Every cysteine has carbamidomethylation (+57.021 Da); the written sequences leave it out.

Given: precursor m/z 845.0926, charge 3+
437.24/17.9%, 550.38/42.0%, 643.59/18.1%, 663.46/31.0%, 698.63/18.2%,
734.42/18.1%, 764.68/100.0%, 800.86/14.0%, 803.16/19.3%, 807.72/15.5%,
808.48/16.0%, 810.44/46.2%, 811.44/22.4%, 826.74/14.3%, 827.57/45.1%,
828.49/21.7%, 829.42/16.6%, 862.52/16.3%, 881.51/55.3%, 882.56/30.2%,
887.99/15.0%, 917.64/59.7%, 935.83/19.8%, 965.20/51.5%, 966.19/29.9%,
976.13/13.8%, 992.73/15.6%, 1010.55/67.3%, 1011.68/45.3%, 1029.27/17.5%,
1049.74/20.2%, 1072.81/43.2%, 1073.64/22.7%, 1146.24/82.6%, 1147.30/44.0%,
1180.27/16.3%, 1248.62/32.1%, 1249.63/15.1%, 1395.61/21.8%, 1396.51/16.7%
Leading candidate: IEFSKEQQEEFKEAFLLFDR
Match probability: 99%
Modifications: none
Chemical formula: C117H173N27O36
Theoretical neutral mass: 2532.2537 Da
Matched intensity: 72%
Source protein: Myosin light chain 1/3, skeletal muscle isoform (Myl1, P02600)
Residues: 40-59
Taxon: Rattus norvegicus
Assigned peaks: 437.24 y3, 550.38 y4, 663.46 y5, 810.44 y6, 881.51 y7, 1010.55 y8, 643.59 y10++, 965.20 y15++, 1029.27 y16++, 1072.81 y17++, 1146.24 y18++, 764.68 y18+++, 807.72 y19+++, 734.42 b6, 1248.62 b10, 1395.61 b11, 698.63 b11++, 826.74 b13++, 935.83 b15++, 992.73 b16++, 1180.27 b19++, 862.52 b7 or b14++, 811.44 y6 isotope, 882.56 y7 isotope, 1011.68 y8 isotope, 1249.63 b10 isotope, 1396.51 b11 isotope

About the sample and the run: The sample originates from Rattus norvegicus. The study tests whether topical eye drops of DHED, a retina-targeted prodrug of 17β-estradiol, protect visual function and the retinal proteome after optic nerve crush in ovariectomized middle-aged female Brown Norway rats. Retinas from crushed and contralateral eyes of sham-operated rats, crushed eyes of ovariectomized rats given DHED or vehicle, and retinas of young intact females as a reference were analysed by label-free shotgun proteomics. Sample conditions: strain: Brown Norway; material: retina. The protease used was trypsin. The instrument used was LTQ Orbitrap Velos. Fragment m/z values are accurate only to about 0.5.